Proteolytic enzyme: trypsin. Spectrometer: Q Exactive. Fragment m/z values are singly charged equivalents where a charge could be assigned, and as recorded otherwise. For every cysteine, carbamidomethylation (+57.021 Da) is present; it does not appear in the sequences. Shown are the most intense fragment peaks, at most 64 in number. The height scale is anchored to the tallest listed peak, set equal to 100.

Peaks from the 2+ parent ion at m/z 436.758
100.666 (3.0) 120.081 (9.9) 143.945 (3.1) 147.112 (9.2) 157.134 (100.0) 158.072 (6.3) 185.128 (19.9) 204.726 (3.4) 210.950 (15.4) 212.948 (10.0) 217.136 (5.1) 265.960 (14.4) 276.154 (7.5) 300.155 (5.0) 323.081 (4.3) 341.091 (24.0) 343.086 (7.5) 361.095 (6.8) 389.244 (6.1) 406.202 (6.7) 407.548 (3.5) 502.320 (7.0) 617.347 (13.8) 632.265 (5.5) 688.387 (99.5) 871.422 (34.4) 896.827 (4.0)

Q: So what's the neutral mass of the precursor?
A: 871.501 Da, obtained as 2 × (m/z − 1.00728).

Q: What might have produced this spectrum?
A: ALADLIEK 99%

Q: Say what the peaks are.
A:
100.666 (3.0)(n/a) 120.081 (9.9)(n/a) 143.945 (3.1)(n/a) 147.112 (9.2)(y1) 157.134 (100.0)(a2) 158.072 (6.3)(n/a) 185.128 (19.9)(b2) 204.726 (3.4)(n/a) 210.950 (15.4)(n/a) 212.948 (10.0)(n/a) 217.136 (5.1)(n/a) 265.960 (14.4)(n/a) 276.154 (7.5)(y2) 300.155 (5.0)(int. LAD) 323.081 (4.3)(n/a) 341.091 (24.0)(n/a) 343.086 (7.5)(n/a) 361.095 (6.8)(n/a) 389.244 (6.1)(y3) 406.202 (6.7)(n/a) 407.548 (3.5)(n/a) 502.320 (7.0)(y4) 617.347 (13.8)(y5) 632.265 (5.5)(n/a) 688.387 (99.5)(y6) 871.422 (34.4)(n/a) 896.827 (4.0)(n/a)

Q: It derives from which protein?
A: CCR4-NOT transcription complex subunit 4 (CNOT4, O95628), residues 414 to 421.

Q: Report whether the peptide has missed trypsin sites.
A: No missed sites.

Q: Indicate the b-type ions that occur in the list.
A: b2.

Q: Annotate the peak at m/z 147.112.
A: It is y1 at m/z 147.112: the last residue (K), charge 1+.